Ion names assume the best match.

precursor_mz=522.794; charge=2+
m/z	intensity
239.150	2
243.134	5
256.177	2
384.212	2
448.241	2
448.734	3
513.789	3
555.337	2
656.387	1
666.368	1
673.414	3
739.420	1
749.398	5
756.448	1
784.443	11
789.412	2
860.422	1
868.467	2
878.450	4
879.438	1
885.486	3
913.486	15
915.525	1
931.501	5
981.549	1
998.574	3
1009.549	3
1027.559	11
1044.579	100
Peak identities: 789.412 -> y7, 256.177 -> b2 +VR, 555.337 -> b5 +KGN, 656.387 -> b6 +T, 784.443 -> b7 +Q, 913.486 -> b8 +E, 243.134 -> y2-H2O, 239.150 -> b2-NH3, 384.212 -> b7-NH3 2+, 448.241 -> b8-H2O 2+, 448.734 -> b8-NH3 2+, 756.448 -> a7, 885.486 -> a8, 513.789 -> prec-H2O 2+, 1044.579 -> prec
Match: VRKGNTQEL
Chance of being right: 0.99
Modified residues: none
Molecular formula: C43H77N15O15
Cleavages seen: 5 of 8
Organism: Homo sapiens
Observed mass: 1043.573 Da
Residues the ladder does not order: V1-R2, K3-N5

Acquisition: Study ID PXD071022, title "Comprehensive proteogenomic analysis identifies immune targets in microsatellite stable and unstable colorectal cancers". Organism(s): Homo sapiens. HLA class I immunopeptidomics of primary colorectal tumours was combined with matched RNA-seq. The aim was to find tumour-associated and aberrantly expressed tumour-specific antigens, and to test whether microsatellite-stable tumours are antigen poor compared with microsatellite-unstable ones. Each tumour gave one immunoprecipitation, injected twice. Recorded for this sample: material: primary tumor tissue (colon); clinical group: colorectal adenocarcinoma; extract: HLA class I peptides (W6/32 immunoprecipitation). Proteolytic digestion was not part of the sample preparation. What were the spectra measured on? Orbitrap Ascend.